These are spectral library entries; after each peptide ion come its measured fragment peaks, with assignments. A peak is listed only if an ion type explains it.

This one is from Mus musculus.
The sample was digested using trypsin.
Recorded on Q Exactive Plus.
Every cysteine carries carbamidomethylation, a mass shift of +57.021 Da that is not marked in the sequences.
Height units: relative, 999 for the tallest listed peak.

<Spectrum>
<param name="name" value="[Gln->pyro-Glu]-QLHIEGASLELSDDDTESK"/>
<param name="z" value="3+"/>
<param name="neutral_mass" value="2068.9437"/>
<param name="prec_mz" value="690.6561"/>
<mz>147.113 173.128 197.128 201.123 203.066 215.139 234.146 243.135 334.187 345.177 362.183 447.271 464.235 475.268 579.265 604.311 661.330 694.290 732.366 801.389 809.314 819.400 878.343 896.344 914.472 932.492 1043.523 1061.529 1138.484</mz>
<i>300 275 158 240 53 216 244 165 54 118 482 150 222 293 164 357 398 252 510 885 409 518 128 999 447 66 56 633 138</i>
<label>"y1" "internal-SL-CO" "a2" "internal-SL" "internal-SD" "internal-IE-CO" "y2" "internal-IE" "a3" "y3-H2O" "b3" "a4" "y4" "b4" "y5" "b5" "b6" "y6" "b7" "b8-H2O" "y7" "b8" "y8-H2O" "y8" "b9-H2O" "b9" "b10-H2O" "b10" "y10"</label>
</Spectrum>
Estimated confidence: 99%